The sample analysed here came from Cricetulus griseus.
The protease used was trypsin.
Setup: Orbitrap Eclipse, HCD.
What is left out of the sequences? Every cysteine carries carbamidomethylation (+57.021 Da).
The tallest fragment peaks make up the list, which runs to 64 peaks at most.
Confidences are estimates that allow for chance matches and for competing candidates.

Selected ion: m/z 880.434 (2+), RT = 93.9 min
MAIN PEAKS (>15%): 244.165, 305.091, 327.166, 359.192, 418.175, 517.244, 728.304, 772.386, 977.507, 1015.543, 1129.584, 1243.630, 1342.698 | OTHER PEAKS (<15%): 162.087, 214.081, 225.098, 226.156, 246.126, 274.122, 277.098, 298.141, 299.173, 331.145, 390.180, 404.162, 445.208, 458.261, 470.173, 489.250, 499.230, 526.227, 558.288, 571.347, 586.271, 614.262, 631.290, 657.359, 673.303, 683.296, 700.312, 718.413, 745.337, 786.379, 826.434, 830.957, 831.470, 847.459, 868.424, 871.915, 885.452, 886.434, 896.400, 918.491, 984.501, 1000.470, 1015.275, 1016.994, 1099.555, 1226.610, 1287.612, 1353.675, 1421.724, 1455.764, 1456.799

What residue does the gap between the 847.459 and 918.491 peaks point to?
A residue mass of 71.037, that of alanine (A), matches the observed gap of 71.032.

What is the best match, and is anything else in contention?
SGCIVNNPAEFIVDPK [0.99]

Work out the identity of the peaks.
- 226.156: y2-18
- 244.165: y2
- 246.126: internal CI-28
- 274.122: internal CI
- 277.098: a3
- 298.141: internal PAE
- 305.091: b3
- 331.145: internal GCI
- 359.192: y3
- 390.180: a4
- 418.175: b4
- 445.208: internal PAEF
- 458.261: y4
- 489.250: a5
- 499.230: b5-18
- 517.244: b5
- 558.288: internal PAEFI
- 571.347: y5
- 614.262: b6-17
- 631.290: b6
- 657.359: internal PAEFIV
- 718.413: y6
- 728.304: b7-17
- 847.459: y7
- 896.400: b9-17
- 918.491: y8
- 1015.543: y9
- 1129.584: y10
- 1226.610: y11-17
- 1243.630: y11
- 1342.698: y12

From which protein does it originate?
Filamin, beta (Flnb, G3HFM4), residues 658 to 673 (other genes whose proteins hold it: 1).

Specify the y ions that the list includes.
y2, y3, y4, y5, y6, y7, y8, y9, y10, y11 and y12.

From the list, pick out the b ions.
b3, b4, b5 and b6.